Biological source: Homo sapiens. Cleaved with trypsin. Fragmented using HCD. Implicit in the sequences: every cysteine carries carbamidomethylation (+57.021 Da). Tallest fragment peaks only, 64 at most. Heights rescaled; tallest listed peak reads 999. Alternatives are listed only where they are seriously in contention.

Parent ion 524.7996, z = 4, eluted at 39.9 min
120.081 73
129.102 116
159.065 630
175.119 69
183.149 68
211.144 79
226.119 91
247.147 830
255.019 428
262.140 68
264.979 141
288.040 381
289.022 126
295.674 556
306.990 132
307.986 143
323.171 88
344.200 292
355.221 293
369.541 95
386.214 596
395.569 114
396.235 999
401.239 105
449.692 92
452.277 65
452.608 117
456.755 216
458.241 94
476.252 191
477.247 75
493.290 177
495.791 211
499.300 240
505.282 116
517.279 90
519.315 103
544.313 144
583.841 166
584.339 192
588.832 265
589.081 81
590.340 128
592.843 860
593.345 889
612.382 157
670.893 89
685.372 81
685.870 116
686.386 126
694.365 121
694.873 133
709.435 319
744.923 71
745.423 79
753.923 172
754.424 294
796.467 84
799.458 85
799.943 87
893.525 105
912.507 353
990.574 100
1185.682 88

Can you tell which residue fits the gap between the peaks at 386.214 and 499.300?
The gap equals 113.086 and corresponds to leucine or isoleucine (L/I), which has a residue mass of 113.084.

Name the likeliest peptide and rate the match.
- RAPAPPPPQPPPPSPLIPNR, 0.99

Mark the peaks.
b4 at 396.235, y11^2+ M+1 at 593.345, y11^2+ at 592.843, b5^2+ at 247.147, y3 at 386.214, b6^2+ at 295.674, b9 at 912.507, y6 at 709.435, y14^2+ M+1 at 754.424, y6^2+ at 355.221, b7^2+ at 344.200, y4 at 499.300, b9^2+ at 456.755, y9^2+ at 495.791, y11-18^2+ M+1 at 584.339, internal PPPPS at 476.252, b5 at 493.290, y14^2+ at 753.923, y11-18^2+ at 583.841, y5 at 612.382, y10^2+ at 544.313, b6 at 590.340, b10^2+ at 505.282, b14-17^2+ at 685.870, y8 at 893.525, y9 at 990.574, internal PQ at 226.119, internal PPPPQ at 517.279, internal PPQ at 323.171, y7 at 796.467, b14-18^2+ at 685.372, internal PL at 211.144, y14-18^2+ M+1 at 745.423, y14-18^2+ at 744.923, y1 at 175.119, internal PL-28 at 183.149

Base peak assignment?
The ion b4 accounts for m/z 396.235: the first 4 residues (RAPA), charge 1+.

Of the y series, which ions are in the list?
y1, y3, y4, y5, y6, y7, y8, y9, y10, y11 and y14.